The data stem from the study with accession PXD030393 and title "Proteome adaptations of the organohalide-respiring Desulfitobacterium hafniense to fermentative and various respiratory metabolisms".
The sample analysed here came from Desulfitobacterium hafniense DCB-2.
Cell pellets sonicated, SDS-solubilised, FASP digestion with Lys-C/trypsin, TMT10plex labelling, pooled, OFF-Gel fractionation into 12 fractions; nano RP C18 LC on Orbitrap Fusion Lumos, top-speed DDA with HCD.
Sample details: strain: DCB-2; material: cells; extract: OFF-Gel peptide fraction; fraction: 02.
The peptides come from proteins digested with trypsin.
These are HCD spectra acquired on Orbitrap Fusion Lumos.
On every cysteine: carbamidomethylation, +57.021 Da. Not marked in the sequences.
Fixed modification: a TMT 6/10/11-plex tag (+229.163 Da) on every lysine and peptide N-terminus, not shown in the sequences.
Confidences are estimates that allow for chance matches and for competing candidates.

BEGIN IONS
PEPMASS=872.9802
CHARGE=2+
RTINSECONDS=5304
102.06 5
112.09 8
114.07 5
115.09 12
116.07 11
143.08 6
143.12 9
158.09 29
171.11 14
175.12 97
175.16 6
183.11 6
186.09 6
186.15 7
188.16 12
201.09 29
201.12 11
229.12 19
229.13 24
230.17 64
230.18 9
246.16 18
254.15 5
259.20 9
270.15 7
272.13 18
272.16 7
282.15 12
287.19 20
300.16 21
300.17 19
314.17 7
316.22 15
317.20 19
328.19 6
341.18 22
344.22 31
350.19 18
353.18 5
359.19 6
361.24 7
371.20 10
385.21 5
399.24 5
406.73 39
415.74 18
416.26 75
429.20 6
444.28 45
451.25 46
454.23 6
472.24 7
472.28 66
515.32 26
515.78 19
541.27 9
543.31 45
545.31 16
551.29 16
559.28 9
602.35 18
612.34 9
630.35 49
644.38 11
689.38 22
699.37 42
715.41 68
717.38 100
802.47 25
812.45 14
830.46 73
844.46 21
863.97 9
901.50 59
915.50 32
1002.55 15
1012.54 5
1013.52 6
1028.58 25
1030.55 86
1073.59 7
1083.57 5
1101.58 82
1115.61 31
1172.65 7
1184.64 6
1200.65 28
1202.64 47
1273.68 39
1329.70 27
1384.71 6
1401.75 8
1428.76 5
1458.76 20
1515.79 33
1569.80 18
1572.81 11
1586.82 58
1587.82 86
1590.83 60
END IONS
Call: GGQASSLAEAVEVAAR
Reliability: 0.99
Modified residues: only the fixed ones | Chemical formula: C70[13C]4H126N21[15N]O26 | Calculated mass: 1743.9318 Da | Mass error: +8.0 ppm | Matched intensity: 77% | Cleavages seen: 15 of 15 | Protein match: Carbamoyl phosphate synthase large chain (carB, B8FT10) | Residues: 690-705 | Precursor neutral mass: 1743.946 Da | Residues the ladder does not order: none
Peak assignments: 175.12 (y1); 246.16 (y2); 317.20 (y3); 416.26 (y4); 545.31 (y5); 644.38 (y6); 715.41 (y7); 844.46 (y8); 915.50 (y9); 1028.58 (y10); 1115.61 (y11); 1202.64 (y12); 1273.68 (y13); 1401.75 (y14); 1458.76 (y15); 287.19 (b1); 344.22 (b2); 472.28 (b3); 543.31 (b4); 630.35 (b5); 717.38 (b6); 830.46 (b7); 901.50 (b8); 1030.55 (b9); 1101.58 (b10); 1200.65 (b11); 1329.70 (b12); 1428.76 (b13); 158.09 (y1-NH3); 229.13 (y2-NH3); 300.17 (y3-NH3); 399.24 (y4-NH3); 1184.64 (y12-H2O); 1384.71 (y14-NH3); 612.34 (b5-H2O); 699.37 (b6-H2O); 812.45 (b7-H2O); 1012.54 (b9-H2O); 1013.52 (b9-NH3); 1083.57 (b10-H2O); 259.20 (a1); 316.22 (a2); 444.28 (a3); 515.32 (a4); 602.35 (a5); 689.38 (a6); 802.47 (a7); 1002.55 (a9); 1073.59 (a10); 1172.65 (a11); 863.97 (precursor-H2O^2); 115.09 (internal AA-CO); 143.08 (internal AA); 143.12 (internal AV-CO); 171.11 (internal AV); 183.11 (internal SL-H2O); 186.09 (internal GQ); 201.09 (internal AE); 201.12 (internal SL); 229.12 (internal VE); 254.15 (internal SLA-H2O); 272.13 (internal AEA); 272.16 (internal SLA); 282.15 (internal EAV-H2O); 300.16 (internal EAV); 314.17 (internal LAE); 328.19 (internal VEV); 359.19 (internal ASSL); 371.20 (internal AEAV); 385.21 (internal LAEA); 429.20 (internal EAVE); 102.06 (imm(E)); 112.09 (imm(R-NH3)); 230.17 (tag ion)